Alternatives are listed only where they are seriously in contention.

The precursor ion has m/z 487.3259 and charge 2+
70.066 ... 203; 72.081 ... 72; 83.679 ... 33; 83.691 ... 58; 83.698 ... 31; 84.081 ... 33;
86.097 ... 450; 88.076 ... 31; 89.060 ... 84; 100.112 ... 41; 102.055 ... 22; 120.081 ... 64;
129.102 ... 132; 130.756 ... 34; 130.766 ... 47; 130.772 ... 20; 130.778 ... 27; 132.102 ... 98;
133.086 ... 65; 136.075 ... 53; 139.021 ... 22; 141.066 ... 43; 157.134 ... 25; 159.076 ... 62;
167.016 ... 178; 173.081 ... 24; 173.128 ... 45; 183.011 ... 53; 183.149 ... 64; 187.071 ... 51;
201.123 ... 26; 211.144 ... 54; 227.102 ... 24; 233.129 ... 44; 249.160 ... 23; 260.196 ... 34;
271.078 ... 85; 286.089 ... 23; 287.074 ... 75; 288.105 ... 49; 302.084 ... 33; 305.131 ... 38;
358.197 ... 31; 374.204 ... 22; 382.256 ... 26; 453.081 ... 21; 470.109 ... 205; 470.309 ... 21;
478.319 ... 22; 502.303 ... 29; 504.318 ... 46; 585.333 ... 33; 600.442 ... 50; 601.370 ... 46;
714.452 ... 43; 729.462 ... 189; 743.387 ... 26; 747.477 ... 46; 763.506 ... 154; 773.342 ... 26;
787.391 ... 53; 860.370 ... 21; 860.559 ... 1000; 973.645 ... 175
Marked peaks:
132.102	y_1 +L
260.196	y_2 +K
600.442	y_5 +LKV
763.506	y_6 +Y
382.256	y_6²⁺
860.559	y_7 +P
211.144	b_2 +LP
374.204	b_3 +Y
714.452	b_6 +LKV
183.149	a_2
478.319	precursor-H2O²⁺
973.645	precursor
502.303	internal PYLK
504.318	internal YLKV
601.370	internal PYLKV
729.462	internal PYLKVK
70.066	immonium P
72.081	immonium V
84.081	immonium K-NH3
86.097	immonium L/I
136.075	immonium Y
Potential peptides: {"LPYLKVKL": "weak, 60%", "LPYLKVLK": "very weak, 30%"}
The evidence is split between these peptides.
Observed mass: 972.637 Da

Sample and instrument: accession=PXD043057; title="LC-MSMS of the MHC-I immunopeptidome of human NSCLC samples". The sample is from Homo sapiens. The sample: material: lung tumor tissue; clinical group: non-small cell lung carcinoma; extract: MHC class I immunoprecipitation (W6/32), eluted peptides. Digestion protocol: none (no protease). Recorded on orbitrap.